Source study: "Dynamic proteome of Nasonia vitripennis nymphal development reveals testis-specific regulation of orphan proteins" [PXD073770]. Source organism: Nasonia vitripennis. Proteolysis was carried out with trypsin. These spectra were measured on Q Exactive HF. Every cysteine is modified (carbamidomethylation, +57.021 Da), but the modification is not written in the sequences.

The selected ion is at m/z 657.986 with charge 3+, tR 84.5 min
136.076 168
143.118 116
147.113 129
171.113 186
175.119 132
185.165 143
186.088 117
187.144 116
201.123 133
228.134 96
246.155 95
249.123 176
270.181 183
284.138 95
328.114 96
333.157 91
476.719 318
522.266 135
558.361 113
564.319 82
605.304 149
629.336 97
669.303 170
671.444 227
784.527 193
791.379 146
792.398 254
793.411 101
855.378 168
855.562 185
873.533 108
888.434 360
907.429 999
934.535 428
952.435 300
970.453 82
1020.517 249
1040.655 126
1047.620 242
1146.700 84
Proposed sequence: DFRPLYDIPWM[+15.9949]FEAR (very high)
Modifications: oxidation on M11
Observed mass: 1970.936 Da
Residues whose order the peaks leave open: D1-L5, F12-E13
Labelled peaks:
- 175.119: y1
- 246.155: y2
- 522.266: y4
- 669.303: y5
- 855.378: y6
- 952.435: y7
- 476.719: y7 2+
- 629.336: b5
- 792.398: b6
- 907.429: b7
- 1020.517: b8
- 605.304: y5-CH4SO
- 791.379: y6-CH4SO
- 888.434: y7-CH4SO
- 284.138: int. PW
- 136.076: Imm-Y
Another precursor seems to contribute: EFGQAILANILK [z=2] - y1 147.113, y5 558.361, y6 671.444, y7 784.527, y8 855.562